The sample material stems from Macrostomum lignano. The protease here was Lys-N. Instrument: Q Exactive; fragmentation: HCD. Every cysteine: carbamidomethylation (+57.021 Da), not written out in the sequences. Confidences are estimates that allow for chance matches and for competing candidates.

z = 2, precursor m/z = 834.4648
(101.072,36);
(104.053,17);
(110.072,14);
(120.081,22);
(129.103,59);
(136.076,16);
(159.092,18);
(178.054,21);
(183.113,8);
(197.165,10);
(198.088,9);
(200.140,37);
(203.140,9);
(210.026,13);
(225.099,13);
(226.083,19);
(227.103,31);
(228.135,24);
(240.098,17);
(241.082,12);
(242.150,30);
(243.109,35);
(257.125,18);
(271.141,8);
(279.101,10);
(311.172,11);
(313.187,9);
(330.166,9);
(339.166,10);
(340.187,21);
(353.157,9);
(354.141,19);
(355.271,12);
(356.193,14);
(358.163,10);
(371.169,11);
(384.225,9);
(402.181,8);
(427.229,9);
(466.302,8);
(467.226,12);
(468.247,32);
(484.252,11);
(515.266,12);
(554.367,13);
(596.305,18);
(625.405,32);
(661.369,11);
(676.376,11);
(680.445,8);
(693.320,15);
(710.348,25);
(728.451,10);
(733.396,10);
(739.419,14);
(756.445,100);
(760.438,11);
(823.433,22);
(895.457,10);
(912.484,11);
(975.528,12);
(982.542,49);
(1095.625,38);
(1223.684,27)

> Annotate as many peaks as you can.
y(2) +IA	203.140
y(8)	912.484
b(3) +KLL	355.271
b(5) +QA	554.367
b(6) +A	625.405
b(7) +M	756.445
b(9) +PE	982.542
b(10) +L	1095.625
b(11) +Q	1223.684
b(12) 2+ +Q	676.376
b(13) 2+ +N	733.396
y(4)-H2O	427.229
y(8)-NH3	895.457
b(4)-NH3	466.302
b(7)-NH3	739.419
a(7)	728.451
internal QAA	271.141
internal LQA	313.187
internal PEL	340.187
internal QNI	356.193
internal QQN	371.169
internal LQAA	384.225
internal QAAM	402.181
internal PELQ	468.247
internal LQQN	484.252
internal PELQQ	596.305
internal PELQQN	710.348
imm Q	101.072
imm M	104.053

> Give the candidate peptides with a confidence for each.
KLLQAAMPELQQNIA (secure)

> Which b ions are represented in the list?
b3, b5, b6, b7, b9, b10, b11, b12 and b13.

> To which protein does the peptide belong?
Ldh_1_C domain-containing protein (A0A1I8JP52), residues 106 to 120 (shared; other genes: 8).